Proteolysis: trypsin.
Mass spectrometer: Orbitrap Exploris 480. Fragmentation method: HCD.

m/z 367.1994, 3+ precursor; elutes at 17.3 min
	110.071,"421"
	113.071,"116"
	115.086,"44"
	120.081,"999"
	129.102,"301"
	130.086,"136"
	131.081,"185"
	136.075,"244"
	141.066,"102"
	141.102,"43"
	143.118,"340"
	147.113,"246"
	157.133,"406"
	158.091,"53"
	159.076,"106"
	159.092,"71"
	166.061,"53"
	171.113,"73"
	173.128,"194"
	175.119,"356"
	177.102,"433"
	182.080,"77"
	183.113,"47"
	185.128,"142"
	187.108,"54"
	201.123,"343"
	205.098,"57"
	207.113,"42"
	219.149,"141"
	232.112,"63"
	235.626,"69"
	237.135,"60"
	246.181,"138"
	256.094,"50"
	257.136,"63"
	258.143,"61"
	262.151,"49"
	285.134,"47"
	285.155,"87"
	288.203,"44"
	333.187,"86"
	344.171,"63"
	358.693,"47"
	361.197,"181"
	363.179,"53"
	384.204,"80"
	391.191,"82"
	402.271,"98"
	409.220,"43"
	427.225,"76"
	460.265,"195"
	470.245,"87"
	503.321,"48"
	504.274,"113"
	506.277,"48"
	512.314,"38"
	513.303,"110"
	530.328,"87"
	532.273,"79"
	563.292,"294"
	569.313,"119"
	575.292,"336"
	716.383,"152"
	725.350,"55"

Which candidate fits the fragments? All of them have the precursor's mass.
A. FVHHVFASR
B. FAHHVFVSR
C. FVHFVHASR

C, sequence FVHFVHASR. Matched b and y ion counts: 7 for A, 2 for B and 10 for C.

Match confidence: firm
Interpreted peaks: 120.081: imm(F); 110.071: imm(H); 175.119: y1+; 361.197: prec-H2O+++; 716.383: y6+; 219.149: a2+; 569.313: y5+; 470.245: y4+; 285.155: y7+++; 333.187: y3+; 384.204: b3+; 427.225: y7++; 235.626: y4++; 257.136: b4-H2O++; 158.091: y1-NH3+; 262.151: y2+; 358.693: y6++